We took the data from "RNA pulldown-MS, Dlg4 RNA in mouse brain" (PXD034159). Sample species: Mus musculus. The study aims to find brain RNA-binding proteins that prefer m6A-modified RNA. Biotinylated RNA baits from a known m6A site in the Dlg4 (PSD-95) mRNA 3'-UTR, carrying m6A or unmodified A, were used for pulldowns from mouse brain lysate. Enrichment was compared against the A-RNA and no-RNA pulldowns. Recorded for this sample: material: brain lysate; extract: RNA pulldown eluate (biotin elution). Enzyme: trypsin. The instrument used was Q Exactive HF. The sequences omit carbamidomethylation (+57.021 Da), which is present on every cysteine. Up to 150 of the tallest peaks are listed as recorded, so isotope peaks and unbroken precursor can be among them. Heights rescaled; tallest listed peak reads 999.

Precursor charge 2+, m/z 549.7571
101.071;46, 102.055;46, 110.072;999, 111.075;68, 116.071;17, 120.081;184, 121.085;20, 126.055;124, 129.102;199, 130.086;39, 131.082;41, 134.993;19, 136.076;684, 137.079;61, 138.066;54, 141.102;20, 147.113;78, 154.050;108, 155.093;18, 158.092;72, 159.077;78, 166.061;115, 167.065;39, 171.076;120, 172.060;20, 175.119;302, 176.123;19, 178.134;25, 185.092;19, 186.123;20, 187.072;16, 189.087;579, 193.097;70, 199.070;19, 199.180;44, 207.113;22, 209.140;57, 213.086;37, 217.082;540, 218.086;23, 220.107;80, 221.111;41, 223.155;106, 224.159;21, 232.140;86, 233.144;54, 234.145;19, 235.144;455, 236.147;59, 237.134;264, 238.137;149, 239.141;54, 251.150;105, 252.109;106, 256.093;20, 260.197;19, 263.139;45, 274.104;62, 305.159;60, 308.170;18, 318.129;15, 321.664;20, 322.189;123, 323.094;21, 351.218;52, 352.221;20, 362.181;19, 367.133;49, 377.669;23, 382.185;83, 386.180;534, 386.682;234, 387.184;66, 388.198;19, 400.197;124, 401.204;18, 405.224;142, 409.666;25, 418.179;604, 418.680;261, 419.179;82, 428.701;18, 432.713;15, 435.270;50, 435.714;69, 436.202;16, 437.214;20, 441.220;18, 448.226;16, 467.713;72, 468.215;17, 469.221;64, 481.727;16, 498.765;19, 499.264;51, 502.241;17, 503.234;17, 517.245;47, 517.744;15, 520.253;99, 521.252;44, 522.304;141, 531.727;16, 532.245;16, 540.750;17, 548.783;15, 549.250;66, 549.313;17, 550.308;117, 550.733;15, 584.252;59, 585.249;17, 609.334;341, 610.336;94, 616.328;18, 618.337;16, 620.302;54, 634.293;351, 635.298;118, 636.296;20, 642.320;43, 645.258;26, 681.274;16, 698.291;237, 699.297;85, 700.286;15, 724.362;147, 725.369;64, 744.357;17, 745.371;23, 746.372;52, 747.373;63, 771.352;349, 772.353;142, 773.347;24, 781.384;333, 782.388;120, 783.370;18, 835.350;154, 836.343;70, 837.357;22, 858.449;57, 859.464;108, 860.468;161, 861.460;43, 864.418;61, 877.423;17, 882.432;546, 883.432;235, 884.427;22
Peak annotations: 175.119 is y1, 322.189 is y2, 435.270 is y3, 522.304 is y4, 609.334 is y5, 724.362 is y6, 781.384 is y7, 882.432 is y8, 217.082 is b2, 318.129 is b3, 158.092 is y1-NH3, 305.159 is y2-NH3, 864.418 is y8-H2O, 432.713 is y8-H2O^2+, 199.070 is b2-H2O, 189.087 is a2, 540.750 is parent-H2O^2+, 256.093 is internal TGD-H2O, 274.104 is internal TGD, 102.055 is imm. E, 120.081 is imm. F, 121.085 is imm. F isotope, 176.123 is y1 isotope, 218.086 is b2 isotope, 610.336 is y5 isotope, 725.369 is y6 isotope, 782.388 is y7 isotope, 883.432 is y8 isotope
Sequence: SETGDSSIFR (confidence 99%)
Elemental formula: C45H71N13O19 | Monoisotopic mass: 1097.4989 Da | Error: +0.7 ppm | Explained intensity: 29% | Backbone bonds with an ion: 8 of 9 | Taxon: Mus musculus | Order not fixed by the main ion series: S1-E2